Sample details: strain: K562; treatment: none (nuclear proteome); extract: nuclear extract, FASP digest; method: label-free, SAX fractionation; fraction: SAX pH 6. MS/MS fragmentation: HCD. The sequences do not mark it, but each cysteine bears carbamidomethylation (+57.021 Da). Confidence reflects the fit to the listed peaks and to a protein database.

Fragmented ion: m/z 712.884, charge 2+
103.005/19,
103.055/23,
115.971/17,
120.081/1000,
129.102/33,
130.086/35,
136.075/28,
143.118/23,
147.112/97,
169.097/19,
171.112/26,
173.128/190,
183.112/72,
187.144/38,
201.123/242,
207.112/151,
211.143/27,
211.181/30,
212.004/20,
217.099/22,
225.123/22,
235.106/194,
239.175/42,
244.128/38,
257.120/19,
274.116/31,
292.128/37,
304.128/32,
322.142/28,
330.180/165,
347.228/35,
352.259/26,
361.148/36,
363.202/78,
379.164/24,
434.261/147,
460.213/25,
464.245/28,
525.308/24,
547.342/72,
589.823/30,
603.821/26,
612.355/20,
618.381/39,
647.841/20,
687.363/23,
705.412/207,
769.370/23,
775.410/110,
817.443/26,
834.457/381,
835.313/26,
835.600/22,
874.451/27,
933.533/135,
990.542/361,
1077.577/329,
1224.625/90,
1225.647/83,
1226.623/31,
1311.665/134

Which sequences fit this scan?
1) ISFSGVESALSSLK [99%]

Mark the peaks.
immonium F 120.081
y1-H2O 129.102
y1-NH3 130.086
y1 147.112
a2 173.128
b2-H2O 183.112
b2 201.123
internal-SF-CO 207.112
internal-SF-H2O 217.099
internal-SF 235.106
internal-SGV 244.128
internal-FSG-H2O 274.116
internal-FSG 292.128
internal-SFS-H2O 304.128
internal-SFS 322.142
b3-H2O 330.180
y3 347.228
y4 434.261
y5 547.342
y12-H2O 2+ 603.821
y6 618.381
y7 705.412
y8 834.457
y10 990.542
y11 1077.577
y13 1311.665

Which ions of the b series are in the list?
b2.

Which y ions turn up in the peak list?
y1, y3, y4, y5, y6, y7, y8, y10, y11 and y13.

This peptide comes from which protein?
E3 SUMO-protein ligase NSE2 (NSMCE2, Q96MF7), residues 15 to 28.

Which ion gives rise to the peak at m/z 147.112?
m/z 147.112 = y1; the last residue (K), charge 1+.